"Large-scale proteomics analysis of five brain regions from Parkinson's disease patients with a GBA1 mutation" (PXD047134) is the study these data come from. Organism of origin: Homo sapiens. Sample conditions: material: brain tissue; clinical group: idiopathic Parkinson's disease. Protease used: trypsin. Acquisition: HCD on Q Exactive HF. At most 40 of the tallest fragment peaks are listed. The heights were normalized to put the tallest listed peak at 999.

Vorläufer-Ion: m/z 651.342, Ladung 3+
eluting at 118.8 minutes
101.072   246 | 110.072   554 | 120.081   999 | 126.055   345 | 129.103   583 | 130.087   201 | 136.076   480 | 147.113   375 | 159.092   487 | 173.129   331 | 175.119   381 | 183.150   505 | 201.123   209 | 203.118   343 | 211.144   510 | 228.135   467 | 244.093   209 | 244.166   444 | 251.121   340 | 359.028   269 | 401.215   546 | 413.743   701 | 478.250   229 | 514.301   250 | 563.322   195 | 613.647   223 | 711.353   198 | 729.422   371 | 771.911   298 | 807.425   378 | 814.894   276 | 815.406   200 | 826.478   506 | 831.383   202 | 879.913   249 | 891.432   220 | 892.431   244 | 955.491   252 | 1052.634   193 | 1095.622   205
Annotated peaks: {"175.119": "y1+ +R", "401.215": "y3+ +PE", "514.301": "y4+ +I", "729.422": "y6+ +SK", "826.478": "y7+ +P", "413.743": "y7++", "814.894": "y14++", "613.647": "y16+++ +PL", "211.144": "b2+ +LP", "711.353": "b13-NH3++", "183.150": "a2+", "101.072": "immonium Q", "159.092": "immonium W"}
Assignment: LPLWQQACADPSKIPER (confidence 90%)
Molecular formula: C87H138N24O25S
Intensity explained: 37%
Cleavages seen: 8 of 16
Taxon: Homo sapiens
Neutral mass: 1951.004 Da